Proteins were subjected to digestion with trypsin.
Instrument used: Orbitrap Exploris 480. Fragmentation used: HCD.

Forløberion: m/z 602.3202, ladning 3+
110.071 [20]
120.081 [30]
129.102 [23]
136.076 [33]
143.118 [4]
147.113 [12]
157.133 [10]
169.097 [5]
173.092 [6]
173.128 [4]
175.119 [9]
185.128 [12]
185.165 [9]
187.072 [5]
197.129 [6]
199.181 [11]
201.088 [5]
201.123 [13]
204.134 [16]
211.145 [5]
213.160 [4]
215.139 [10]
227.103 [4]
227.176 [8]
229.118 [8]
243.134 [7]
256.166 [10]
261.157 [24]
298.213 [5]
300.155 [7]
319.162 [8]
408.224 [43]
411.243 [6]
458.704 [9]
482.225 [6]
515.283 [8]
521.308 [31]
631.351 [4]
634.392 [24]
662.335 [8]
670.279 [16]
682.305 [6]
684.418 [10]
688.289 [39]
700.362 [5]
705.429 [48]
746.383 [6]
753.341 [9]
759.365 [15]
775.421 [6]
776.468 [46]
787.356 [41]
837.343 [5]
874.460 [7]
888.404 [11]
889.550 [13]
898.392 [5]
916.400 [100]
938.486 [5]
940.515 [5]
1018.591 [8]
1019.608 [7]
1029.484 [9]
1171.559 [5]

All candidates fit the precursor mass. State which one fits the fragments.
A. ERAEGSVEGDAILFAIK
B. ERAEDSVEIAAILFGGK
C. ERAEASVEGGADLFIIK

B = ERAEDSVEIAAILFGGK.

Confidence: confident
Interpreted peaks:
mz,ion
147.113,y1
204.134,y2
261.157,y3
408.224,y4
521.308,y5
634.392,y6
705.429,y7
776.468,y8
889.550,y9
1018.591,y10
688.289,b6
787.356,b7
916.400,b8
458.704,b8(2+)
1029.484,b9
1171.559,b11
129.102,y1-18
670.279,b6-18
898.392,b8-18
759.365,a7
888.404,a8
157.133,internal-IA-28
173.092,internal-AE-28
185.128,internal-IA
199.181,internal-IL-28
201.088,internal-AE
201.123,internal-VE-28
215.139,internal-EI-28
227.176,internal-IL
229.118,internal-VE
243.134,internal-EI
256.166,internal-IAA
298.213,internal-AIL
120.081,F immonium